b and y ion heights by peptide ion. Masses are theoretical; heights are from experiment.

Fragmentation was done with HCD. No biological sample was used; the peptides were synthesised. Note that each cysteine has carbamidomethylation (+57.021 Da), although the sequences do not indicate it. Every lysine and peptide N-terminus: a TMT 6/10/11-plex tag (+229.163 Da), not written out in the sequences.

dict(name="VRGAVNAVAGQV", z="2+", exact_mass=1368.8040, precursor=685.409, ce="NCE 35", m_z=[118.086, 246.145, 303.166, 329.239, 374.203, 413.758, 449.277, 473.272, 498.811, 534.330, 562.841, 626.870, 712.467, 826.510, 897.547, 996.615, 1041.580, 1067.652, 1124.674, 1252.732], abundance=[2, 9, 7, 1, 4, 20, 84, 2, 100, 69, 48, 46, 4, 11, 31, 33, 2, 21, 23, 1], ion=["y1", "y2", "y3", "b1", "y4", "b6 2+", "b7 2+", "y5", "b8 2+", "b9 2+", "b10 2+", "b11 2+", "b5", "b6", "b7", "b8", "y11", "b9", "b10", "b11"])

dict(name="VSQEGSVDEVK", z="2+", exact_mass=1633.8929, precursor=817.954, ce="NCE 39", m_z=[329.239, 376.276, 416.271, 475.344, 544.329, 604.387, 673.372, 719.414, 730.393, 817.425, 905.514, 916.494, 962.536, 1031.521, 1091.578, 1160.563, 1219.637, 1259.632, 1306.669], abundance=[82, 100, 37, 44, 28, 62, 31, 26, 13, 32, 8, 8, 21, 35, 8, 17, 2, 6, 12], ion=["b1", "y1", "b2", "y2", "b3", "y3", "b4", "y4", "b5", "b6", "y6", "b7", "y7", "b8", "y8", "b9", "y9", "b10", "y10"])

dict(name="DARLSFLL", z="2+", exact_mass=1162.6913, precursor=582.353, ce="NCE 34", m_z=[132.102, 245.186, 343.213, 345.197, 386.729, 416.234, 460.264, 516.806, 772.451, 819.509, 919.520, 1032.604], abundance=[18, 32, 9, 57, 31, 5, 69, 100, 5, 95, 14, 6], ion=["y1", "y2", "b4 2+", "b1", "b5 2+", "b2", "b6 2+", "b7 2+", "b5", "y7", "b6", "b7"])

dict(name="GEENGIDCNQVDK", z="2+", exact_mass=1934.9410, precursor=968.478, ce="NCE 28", m_z=[287.192, 376.276, 416.234, 491.303, 545.277, 590.371, 659.320, 716.341, 718.430, 829.425, 832.473, 944.452, 992.503, 1104.483, 1107.530, 1218.526, 1277.636, 1346.584, 1445.653, 1560.680], abundance=[3, 100, 12, 19, 13, 7, 9, 7, 4, 11, 4, 39, 29, 2, 7, 2, 3, 3, 2, 7], ion=["b1", "y1", "b2", "y2", "b3", "y3", "b4", "b5", "y4", "b6", "y5", "b7", "y6", "b8", "y7", "b9", "y9", "b10", "b11", "b12"])

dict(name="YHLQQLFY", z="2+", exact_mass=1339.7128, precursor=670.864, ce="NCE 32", m_z=[182.081, 329.150, 386.221, 393.234, 442.234, 450.250, 506.793, 530.292, 580.327, 643.377, 771.435, 899.494, 1012.578], abundance=[3, 6, 33, 3, 2, 100, 21, 18, 2, 21, 23, 12, 5], ion=["y1", "y2", "b4 2+", "b1", "y3", "b5 2+", "b6 2+", "b2", "b7 2+", "b3", "b4", "b5", "b6"])

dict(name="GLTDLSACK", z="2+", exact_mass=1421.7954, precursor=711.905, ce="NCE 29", m_z=[376.276, 400.276, 501.323, 536.306, 607.344, 616.350, 694.376, 729.434, 807.460, 816.466, 887.504, 922.487, 1023.534], abundance=[20, 27, 9, 9, 8, 100, 30, 11, 77, 6, 6, 10, 21], ion=["y1", "b2", "b3", "y2", "y3", "b4", "y4", "b5", "y5", "b6", "b7", "y6", "y7"])